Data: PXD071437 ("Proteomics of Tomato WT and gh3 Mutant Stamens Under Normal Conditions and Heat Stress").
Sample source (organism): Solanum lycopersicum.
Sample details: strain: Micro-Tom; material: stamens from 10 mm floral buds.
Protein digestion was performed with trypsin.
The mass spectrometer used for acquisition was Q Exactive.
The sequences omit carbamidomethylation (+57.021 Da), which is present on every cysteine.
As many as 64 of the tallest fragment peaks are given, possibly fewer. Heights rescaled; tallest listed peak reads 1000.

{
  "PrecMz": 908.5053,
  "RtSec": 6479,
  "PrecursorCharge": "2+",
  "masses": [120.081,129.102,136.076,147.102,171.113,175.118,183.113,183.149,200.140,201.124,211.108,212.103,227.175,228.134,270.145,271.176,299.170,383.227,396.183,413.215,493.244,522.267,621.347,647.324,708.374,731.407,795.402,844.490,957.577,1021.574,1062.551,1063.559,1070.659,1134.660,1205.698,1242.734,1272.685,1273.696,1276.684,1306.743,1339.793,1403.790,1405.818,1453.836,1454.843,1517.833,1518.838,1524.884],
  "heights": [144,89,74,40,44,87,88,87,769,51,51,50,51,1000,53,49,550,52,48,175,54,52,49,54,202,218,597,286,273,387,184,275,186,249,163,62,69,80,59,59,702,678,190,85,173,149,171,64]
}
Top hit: NLANPTALLLSSVSM(ox)LR (prob. 0.99)
PTMs: oxidation on M15; Elemental formula: C78H138N22O25S; Matched intensity: 83%; Backbone bonds with an ion: 12 of 16; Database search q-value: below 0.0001; Protein match: Isopropylmalate dehydrogenase-like domain-containing protein (A0A3Q7HUE5); Stretches of unproven order: N1-L2, S14-L16
Identified fragments: y1 (175.118); internal LS-H2O (183.113); a2 (200.140); internal LS (201.124); b2-NH3 (211.108); internal NP (212.103); internal LL (227.175); b2 (228.134); internal PTA (270.145); a3 (271.176); b3 (299.170); internal PTAL (383.227); b4-NH3 (396.183); b4 (413.215); b5-NH3 (493.244); y4 (522.267); y5 (621.347); y6 (708.374); y7-CH4SO (731.407); y7 (795.402); y8-CH4SO (844.490); y9-CH4SO (957.577); y9 (1021.574); y10-CH4SO (1070.659); y10 (1134.660); y11 (1205.698); y12 (1306.743); y13-CH4SO (1339.793); y13 (1403.790); y14-CH4SO (1453.836); y14 (1517.833); y14 M+1 (1518.838); y15-CH4SO (1524.884)